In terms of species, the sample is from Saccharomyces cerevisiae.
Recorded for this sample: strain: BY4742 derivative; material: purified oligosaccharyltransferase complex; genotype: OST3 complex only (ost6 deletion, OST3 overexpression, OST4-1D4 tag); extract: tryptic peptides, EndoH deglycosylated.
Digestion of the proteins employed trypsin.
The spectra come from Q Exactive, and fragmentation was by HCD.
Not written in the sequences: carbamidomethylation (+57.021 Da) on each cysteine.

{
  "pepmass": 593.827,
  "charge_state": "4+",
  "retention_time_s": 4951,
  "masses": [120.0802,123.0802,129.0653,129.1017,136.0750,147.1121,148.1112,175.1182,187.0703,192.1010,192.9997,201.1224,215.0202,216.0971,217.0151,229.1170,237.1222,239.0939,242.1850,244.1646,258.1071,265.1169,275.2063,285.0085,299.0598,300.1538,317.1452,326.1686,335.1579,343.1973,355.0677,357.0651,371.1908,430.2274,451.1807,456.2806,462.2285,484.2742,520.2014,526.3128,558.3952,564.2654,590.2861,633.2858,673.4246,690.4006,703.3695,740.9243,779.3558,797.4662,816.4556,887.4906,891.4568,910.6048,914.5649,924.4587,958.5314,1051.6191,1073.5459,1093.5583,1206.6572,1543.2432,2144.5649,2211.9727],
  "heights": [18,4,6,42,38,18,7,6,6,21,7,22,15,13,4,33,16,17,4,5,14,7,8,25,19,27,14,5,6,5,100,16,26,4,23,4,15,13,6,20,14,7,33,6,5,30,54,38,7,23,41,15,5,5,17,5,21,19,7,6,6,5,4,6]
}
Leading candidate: YTADLSQITSQIHQLDVALKK
Conf.: 99%
Modified residues: none
Formula: C105H174N28O34
Theoretical neutral mass: 2371.2747 Da
Backbone bonds with an ion: 12 of 20
From protein: Endoplasmic reticulum junction formation protein lunapark (LNP1, P38878)
Species: Saccharomyces cerevisiae
Stretches of unproven order: Y1-T2, A3-D4, S6-Q7, S10-I12, Q14-L15, V17-L19
Annotated peaks:
129.1017 → y1-H2O
136.0750 → imm Y
147.1121 → y1
237.1222 → a2
265.1169 → b2
275.2063 → y2
300.1538 → int ADL
317.1452 → int TSQ
343.1973 → int QIT
430.2274 → int SQIT
451.1807 → b4
526.3128 → y9++
558.3952 → y5
564.2654 → b5
633.2858 → b6-H2O
673.4246 → y6
690.4006 → y12++
740.9243 → y13++
779.3558 → b7
797.4662 → y14++
914.5649 → y8
1051.6191 → y9